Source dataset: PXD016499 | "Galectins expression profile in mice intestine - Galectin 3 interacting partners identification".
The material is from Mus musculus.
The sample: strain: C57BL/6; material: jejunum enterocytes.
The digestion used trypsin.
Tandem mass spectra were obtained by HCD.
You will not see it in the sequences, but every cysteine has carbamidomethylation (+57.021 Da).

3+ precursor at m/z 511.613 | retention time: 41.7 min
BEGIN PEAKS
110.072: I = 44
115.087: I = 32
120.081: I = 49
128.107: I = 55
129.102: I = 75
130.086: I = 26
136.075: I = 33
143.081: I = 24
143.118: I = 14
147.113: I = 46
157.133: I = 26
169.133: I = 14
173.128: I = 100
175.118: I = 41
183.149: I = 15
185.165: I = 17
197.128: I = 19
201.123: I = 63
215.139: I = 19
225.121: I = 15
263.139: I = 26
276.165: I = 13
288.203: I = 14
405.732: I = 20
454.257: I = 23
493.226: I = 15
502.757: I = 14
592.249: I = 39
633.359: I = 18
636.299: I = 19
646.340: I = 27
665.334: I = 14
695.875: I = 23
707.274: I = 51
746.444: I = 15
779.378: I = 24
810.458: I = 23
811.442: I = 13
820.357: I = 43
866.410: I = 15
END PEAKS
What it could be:
1. AAVFNHFISDGVKK (prob. 90%)
Modified residues: none; Calculated mass: 1531.8147 Da; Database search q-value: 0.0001; Species: Mus musculus; Order not shown by the fragments: F4-F7, S9-K13
Annotation:
129.102,y1-H2O
120.081,immonium F
147.113,y1
110.072,immonium H
115.087,a2
646.340,y11^2
130.086,y1-NH3
143.081,b2
695.875,y12^2
633.359,y6
746.444,y7